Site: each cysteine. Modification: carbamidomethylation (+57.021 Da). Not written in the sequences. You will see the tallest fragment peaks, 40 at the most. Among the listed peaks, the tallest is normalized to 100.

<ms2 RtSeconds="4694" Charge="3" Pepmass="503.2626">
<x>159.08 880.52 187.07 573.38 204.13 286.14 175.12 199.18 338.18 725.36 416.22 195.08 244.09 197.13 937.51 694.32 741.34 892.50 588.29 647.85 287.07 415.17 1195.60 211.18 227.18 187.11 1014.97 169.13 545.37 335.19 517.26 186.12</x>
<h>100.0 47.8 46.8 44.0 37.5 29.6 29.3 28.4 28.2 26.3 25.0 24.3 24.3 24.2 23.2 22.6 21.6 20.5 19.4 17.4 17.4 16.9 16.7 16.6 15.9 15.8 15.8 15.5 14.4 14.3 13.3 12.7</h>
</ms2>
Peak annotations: 159.08 is a2; 187.07 is b2; 204.13 is y2; 286.14 is y6-17^2+; 725.36 is y7; 416.22 is y4; 244.09 is b3; 937.51 is y9; 588.29 is y6; 187.11 is y2-17; 517.26 is y5; 186.12 is y2-18
Shortlist: {"DAGLDVVLHATPDGK": "99%"}
Mass error: -1.2 ppm
Bond coverage: 8 of 14
From protein: Histidine--tRNA ligase (hisS, Q1LLJ2)
Observed mass: 1506.766 Da

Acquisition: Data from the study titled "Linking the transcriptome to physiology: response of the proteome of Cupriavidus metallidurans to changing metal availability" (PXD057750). Taxon: Cupriavidus metallidurans CH34. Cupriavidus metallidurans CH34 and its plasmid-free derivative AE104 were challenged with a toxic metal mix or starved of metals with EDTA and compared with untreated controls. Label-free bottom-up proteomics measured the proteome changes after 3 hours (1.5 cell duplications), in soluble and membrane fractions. Sample conditions: medium: Tris-buffered mineral salt medium with sodium gluconate. The sample was digested using trypsin. Spectra from Orbitrap Exploris 480, fragmentation method HCD.